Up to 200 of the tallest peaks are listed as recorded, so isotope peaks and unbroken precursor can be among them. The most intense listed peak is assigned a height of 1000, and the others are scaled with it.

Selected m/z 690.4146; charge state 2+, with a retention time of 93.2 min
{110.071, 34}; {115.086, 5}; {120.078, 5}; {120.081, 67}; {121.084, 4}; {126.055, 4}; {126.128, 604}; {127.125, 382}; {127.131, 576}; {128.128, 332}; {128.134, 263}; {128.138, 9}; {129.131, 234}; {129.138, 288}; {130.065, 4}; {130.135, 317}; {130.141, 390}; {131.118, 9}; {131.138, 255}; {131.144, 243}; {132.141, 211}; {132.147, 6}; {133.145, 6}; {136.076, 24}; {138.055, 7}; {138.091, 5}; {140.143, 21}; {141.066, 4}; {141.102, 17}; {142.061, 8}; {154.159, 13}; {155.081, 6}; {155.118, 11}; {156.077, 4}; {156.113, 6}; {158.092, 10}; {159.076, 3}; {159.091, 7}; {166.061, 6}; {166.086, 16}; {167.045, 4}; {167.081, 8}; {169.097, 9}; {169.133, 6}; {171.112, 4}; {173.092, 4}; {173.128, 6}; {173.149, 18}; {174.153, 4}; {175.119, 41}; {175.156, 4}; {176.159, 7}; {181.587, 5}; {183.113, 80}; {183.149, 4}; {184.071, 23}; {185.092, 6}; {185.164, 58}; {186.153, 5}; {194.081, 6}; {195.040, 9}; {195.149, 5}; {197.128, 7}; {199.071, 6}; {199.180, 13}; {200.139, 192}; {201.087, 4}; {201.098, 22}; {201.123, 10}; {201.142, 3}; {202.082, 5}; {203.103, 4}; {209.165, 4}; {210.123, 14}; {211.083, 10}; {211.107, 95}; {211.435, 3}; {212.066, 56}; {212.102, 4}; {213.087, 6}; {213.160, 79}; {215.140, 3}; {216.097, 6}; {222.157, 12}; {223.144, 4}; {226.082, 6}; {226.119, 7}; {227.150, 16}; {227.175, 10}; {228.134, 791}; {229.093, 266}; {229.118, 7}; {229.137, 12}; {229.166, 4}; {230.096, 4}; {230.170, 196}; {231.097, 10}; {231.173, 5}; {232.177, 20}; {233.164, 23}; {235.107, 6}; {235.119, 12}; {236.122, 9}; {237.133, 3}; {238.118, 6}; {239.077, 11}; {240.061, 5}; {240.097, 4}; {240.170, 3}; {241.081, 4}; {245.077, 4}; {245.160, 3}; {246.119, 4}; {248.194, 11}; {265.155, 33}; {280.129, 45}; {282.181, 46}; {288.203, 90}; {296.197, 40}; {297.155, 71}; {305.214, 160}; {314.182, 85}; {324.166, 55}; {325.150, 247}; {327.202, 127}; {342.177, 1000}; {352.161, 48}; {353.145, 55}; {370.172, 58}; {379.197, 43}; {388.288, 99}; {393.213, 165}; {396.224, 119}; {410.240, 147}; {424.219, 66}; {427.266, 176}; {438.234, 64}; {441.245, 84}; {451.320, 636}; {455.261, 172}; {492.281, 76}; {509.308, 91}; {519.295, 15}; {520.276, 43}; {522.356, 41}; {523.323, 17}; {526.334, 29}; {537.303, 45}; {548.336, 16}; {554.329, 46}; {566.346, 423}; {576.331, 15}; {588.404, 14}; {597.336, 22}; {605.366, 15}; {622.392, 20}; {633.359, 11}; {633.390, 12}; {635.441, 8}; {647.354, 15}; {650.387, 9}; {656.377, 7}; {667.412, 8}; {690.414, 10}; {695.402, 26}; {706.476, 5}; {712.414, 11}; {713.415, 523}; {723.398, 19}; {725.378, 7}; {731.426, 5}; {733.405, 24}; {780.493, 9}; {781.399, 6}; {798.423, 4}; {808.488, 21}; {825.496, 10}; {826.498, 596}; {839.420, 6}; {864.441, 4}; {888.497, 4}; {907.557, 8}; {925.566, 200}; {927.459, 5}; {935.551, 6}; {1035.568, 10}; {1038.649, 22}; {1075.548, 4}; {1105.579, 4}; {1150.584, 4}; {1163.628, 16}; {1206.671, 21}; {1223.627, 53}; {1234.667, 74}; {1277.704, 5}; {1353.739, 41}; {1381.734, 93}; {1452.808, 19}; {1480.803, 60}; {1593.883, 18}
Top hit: LNNLVLFDK[+304.2071] - 99%
PTMs: a TMTpro tag on K9
Calculated monoisotopic mass: 1378.8145 Da
Error: +0.1 ppm
Explained intensity: 77%
Protein's organism: Mus musculus
Measured neutral mass: 1378.815 Da
Order taken from the database: L1-N2
Labelled peaks: [(342.177, "b3"), (228.134, "b2"), (451.320, "y1"), (126.128, "tag reporter"), (826.498, "y4"), (127.131, "tag reporter"), (713.415, "y3"), (566.346, "y2"), (130.141, "tag reporter"), (127.125, "tag reporter"), (128.128, "tag reporter"), (130.135, "tag reporter"), (129.138, "tag reporter"), (229.093, "NN internal"), (128.134, "tag reporter"), (131.138, "tag reporter"), (325.150, "b3-NH3"), (131.144, "tag reporter"), (129.131, "tag reporter"), (132.141, "tag reporter"), (925.566, "y5"), (200.139, "a2"), (427.266, "a4"), (455.261, "b4"), (305.214, "tag ion"), (327.202, "NLV internal"), (211.107, "b2-NH3"), (314.182, "a3"), (441.245, "NNLV internal"), (213.160, "LV internal"), (120.081, "imm F"), (438.234, "b4-NH3"), (185.164, "LV-CO internal"), (324.166, "b3-H2O"), (554.329, "b5"), (537.303, "b5-NH3"), (526.334, "a5"), (695.402, "y3-H2O"), (1038.649, "y6"), (201.098, "NN-CO internal"), (808.488, "y4-H2O"), (548.336, "y2-H2O"), (210.123, "b2-H2O"), (229.137, "b2 isotope"), (690.414, "parent^2+"), (128.138, "tag reporter"), (650.387, "b6-NH3"), (907.557, "y5-H2O"), (667.412, "b6"), (132.147, "tag reporter"), (133.145, "tag reporter"), (121.084, "imm F isotope")]

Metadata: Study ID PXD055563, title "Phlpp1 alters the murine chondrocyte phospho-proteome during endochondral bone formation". This one is from Mus musculus. Experimental condition: material: chondrocytes; extract: total protein (unenriched); fraction: 09. The proteins underwent trypsin digestion. Acquisition was done on Orbitrap Fusion Lumos.